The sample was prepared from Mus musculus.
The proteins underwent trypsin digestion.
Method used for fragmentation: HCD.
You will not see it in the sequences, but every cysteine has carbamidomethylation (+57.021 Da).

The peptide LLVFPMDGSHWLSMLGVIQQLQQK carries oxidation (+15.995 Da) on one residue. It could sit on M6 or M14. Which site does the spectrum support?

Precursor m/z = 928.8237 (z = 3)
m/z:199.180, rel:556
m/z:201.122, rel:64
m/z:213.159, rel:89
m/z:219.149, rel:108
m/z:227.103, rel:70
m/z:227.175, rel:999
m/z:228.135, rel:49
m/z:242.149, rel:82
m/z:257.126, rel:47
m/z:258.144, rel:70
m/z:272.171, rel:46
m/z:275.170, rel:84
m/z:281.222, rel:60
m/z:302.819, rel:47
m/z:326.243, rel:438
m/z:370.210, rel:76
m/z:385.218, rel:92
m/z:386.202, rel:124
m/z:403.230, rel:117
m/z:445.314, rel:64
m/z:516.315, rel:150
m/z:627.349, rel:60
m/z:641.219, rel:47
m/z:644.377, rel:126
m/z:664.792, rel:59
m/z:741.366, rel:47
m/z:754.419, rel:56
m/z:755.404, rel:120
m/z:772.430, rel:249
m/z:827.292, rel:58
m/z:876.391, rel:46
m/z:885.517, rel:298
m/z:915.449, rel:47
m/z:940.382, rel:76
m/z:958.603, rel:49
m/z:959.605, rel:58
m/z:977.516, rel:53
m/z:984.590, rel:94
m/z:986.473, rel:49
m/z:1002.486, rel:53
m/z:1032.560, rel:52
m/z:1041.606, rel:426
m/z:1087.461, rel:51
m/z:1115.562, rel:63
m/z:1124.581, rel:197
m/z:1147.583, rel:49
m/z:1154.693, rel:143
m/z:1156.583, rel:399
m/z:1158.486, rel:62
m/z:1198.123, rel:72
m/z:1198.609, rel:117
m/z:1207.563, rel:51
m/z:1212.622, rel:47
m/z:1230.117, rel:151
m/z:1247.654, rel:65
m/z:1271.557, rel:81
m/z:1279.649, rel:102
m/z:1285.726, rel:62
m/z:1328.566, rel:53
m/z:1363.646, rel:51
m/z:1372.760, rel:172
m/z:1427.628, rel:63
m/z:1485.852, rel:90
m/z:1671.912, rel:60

Modified at M6: LLVFPM(+15.99)DGSHWLSMLGVIQQLQQK. Putting the modification on M6 matches y(11)+ at 1285.726, y(12)+ at 1372.760 and y(13)+ at 1485.852; putting it on M14 does not.

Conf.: 99%
Fragment matches:
- a(2)+, 199.18
- int. LS, 201.12
- int. LV, 213.16
- b(2)+, 227.18
- int. IQ, 242.15
- int. QQ, 257.13
- y(2)-NH3+, 258.14
- y(2)+, 275.17
- b(3)+, 326.24
- int. IQQ, 370.21
- y(3)-H2O+, 385.22
- y(3)-NH3+, 386.20
- y(3)+, 403.23
- y(4)+, 516.32
- y(5)-NH3+, 627.35
- y(5)+, 644.38
- b(13)-H2O++, 741.37
- y(6)-NH3+, 755.40
- y(6)+, 772.43
- y(7)+, 885.52
- y(8)+, 984.59
- y(9)+, 1041.61
- y(20)-CH4SO++, 1124.58
- y(20)-H2O++, 1147.58
- y(10)+, 1154.69
- y(20)++, 1156.58
- y(21)-CH4SO++, 1198.12
- y(21)++, 1230.12
- y(22)-CH4SO++, 1247.65
- y(22)++, 1279.65
- y(11)+, 1285.73
- y(12)+, 1372.76
- y(13)+, 1485.85
- y(14)+, 1671.91